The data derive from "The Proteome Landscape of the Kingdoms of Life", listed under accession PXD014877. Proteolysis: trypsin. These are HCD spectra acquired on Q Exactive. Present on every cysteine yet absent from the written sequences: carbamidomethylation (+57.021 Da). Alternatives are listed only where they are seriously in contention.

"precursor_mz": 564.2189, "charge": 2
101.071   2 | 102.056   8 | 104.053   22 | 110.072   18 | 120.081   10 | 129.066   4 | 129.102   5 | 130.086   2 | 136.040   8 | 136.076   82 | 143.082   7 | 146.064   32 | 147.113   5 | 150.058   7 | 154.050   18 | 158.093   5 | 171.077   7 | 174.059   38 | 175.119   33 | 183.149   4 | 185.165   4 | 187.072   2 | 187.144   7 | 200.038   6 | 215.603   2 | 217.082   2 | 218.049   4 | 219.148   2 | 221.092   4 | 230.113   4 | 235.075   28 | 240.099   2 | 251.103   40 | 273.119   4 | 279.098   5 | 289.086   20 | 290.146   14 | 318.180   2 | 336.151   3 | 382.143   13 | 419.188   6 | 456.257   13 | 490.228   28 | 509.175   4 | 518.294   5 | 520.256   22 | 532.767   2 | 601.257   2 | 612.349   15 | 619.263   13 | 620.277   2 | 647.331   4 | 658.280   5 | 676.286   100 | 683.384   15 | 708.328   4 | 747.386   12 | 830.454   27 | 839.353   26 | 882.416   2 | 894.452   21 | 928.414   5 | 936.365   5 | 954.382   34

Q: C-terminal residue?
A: That is arginine (R).

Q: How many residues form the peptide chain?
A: Peptide length = 9 residues.

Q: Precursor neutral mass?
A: Evaluating 2 × (m/z − 1.00728) gives 1126.423 Da.

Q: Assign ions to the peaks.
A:
102.056: immonium E
104.053: immonium M
136.076: immonium Y
146.064: a1
158.093: y1-NH3
174.059: b1
175.119: y1
187.072: int GE
221.092: int YG
251.103: int DY-CO
273.119: y2-NH3
279.098: int DY
289.086: b2
290.146: y2
419.188: y3
490.228: y4
509.175: b4
601.257: y5-H2O
619.263: y5
658.280: y6-H2O
676.286: y6
839.353: y7
936.365: y8-H2O
954.382: y8

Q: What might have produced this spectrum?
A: [Acetyl]-MDYGEAEDR (99%)

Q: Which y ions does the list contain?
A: y1, y2, y3, y4, y5, y6, y7 and y8.